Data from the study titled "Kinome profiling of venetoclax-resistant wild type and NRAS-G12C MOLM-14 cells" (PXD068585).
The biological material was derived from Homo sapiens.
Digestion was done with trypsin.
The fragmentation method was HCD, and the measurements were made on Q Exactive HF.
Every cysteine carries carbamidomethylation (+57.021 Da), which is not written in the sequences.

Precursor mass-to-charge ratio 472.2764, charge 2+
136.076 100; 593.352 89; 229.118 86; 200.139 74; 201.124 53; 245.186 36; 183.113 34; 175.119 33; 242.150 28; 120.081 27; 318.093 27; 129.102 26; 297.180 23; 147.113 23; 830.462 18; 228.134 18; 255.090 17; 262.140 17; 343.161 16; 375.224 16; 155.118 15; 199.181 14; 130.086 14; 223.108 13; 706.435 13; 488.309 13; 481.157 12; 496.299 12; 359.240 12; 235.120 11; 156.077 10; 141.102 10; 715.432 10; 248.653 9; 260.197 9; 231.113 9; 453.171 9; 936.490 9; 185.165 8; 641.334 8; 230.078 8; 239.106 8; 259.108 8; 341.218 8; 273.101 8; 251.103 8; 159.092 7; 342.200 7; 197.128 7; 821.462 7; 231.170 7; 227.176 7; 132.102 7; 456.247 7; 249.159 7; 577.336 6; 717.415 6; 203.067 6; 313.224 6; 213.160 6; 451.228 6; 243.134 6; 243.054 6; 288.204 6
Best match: LDNILLDK (prob. 0.99)
Calculated monoisotopic mass: 942.5386 Da
Precursor error: -0.4 ppm
Matched intensity: 27%
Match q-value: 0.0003
Stretches of unproven order: none
Peaks accounted for: [(129.102, "y1-H2O"), (130.086, "y1-NH3"), (147.113, "y1"), (201.124, "a2"), (229.118, "b2"), (262.140, "y2"), (341.218, "internal NIL"), (342.200, "internal LLD"), (343.161, "b3"), (375.224, "y3"), (456.247, "b4"), (488.309, "y4"), (715.432, "y6"), (830.462, "y7")]
Probable second peptide in the scan: NLYSDDIPHALR/3 at m/z 471.91, with y1 175.119, b2 228.134, y2 288.204, y3 359.240, y4 496.299, y5 593.352, y6 706.435, y7 821.462, y8 936.490